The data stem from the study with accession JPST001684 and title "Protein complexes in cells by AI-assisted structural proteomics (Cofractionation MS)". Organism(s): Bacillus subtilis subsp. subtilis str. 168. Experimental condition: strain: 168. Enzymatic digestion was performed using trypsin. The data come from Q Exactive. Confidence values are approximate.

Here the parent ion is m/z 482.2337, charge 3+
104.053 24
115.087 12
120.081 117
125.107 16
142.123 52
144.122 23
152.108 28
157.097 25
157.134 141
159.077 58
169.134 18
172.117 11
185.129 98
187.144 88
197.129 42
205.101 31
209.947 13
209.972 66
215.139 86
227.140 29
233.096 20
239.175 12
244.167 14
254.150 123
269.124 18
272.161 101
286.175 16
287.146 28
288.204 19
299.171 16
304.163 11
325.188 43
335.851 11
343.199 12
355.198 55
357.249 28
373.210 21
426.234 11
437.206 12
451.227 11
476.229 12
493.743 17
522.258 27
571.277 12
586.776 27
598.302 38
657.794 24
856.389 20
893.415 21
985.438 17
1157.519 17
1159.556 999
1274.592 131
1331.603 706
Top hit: LGDFREEFFER 0.95
Elemental formula: C66H93N17O20
Monoisotopic mass: 1443.6783 Da
Bond coverage: 7 of 10
Protein: Queuine tRNA-ribosyltransferase (tgt, O32053)
Position in protein: 360-370
Protein's organism: Bacillus subtilis
Observed mass: 1443.679 Da
Annotated peaks: 120.081 -> imm(F), 304.163 -> y2, 451.227 -> y3, 476.229 -> parent-18^3+, 571.277 -> b9^2+, 598.302 -> y4, 657.794 -> y10-17^2+, 856.389 -> y6, 1159.556 -> y8, 1274.592 -> y9, 1331.603 -> y10